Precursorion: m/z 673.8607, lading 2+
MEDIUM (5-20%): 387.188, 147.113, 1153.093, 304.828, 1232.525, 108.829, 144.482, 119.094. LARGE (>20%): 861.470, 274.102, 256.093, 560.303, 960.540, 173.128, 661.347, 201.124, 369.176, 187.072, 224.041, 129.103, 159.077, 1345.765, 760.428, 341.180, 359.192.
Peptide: GESIVTVTPTASGK (prob. 99%)
Elemental formula: C57H99N15O22
Mass error: -1.5 ppm
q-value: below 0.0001
Protein: Uncharacterized ATP-dependent helicase YprA (yprA, P50830)
Location: 69-82
Organism: Bacillus subtilis
Identified fragments: y1-H2O (129.103), y1 (147.113), a2 (159.077), internal SI-CO (173.128), b2 (187.072), internal SI (201.124), b3-H2O (256.093), b3 (274.102), a4 (359.192), b4-H2O (369.176), b4 (387.188), y6 (560.303), y7 (661.347), y8 (760.428), y9 (861.470), y10 (960.540)

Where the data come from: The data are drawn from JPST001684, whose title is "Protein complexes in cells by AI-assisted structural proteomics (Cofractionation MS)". Source species: Bacillus subtilis subsp. subtilis str. 168. Conditions of this sample: strain: 168. Protease for the digest: trypsin. Note that the instrument was Q Exactive.